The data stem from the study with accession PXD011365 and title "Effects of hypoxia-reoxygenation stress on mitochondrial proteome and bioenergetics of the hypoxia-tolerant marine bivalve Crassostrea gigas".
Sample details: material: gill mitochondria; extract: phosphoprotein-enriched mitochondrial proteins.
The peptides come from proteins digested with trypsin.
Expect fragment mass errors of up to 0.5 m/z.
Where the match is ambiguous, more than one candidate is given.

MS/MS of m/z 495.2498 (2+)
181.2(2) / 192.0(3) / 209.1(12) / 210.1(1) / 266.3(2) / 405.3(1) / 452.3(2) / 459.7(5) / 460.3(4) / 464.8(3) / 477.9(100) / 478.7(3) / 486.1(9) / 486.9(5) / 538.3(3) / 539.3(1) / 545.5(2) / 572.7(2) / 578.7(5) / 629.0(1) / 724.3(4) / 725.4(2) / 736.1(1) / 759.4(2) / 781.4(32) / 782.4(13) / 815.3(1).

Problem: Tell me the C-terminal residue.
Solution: Arginine, i.e. R.

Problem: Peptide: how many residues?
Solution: 8 residues.

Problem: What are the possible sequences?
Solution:
1. AHGWTYVR [very strong]

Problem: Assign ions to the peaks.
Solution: {"192.0": "b2-NH3", "209.1": "b2", "266.3": "b3", "459.7": "y7²⁺", "486.1": "parent-H2O²⁺", "538.3": "y4", "539.3": "y4 13C", "724.3": "y5", "725.4": "y5 13C", "781.4": "y6", "782.4": "y6 13C"}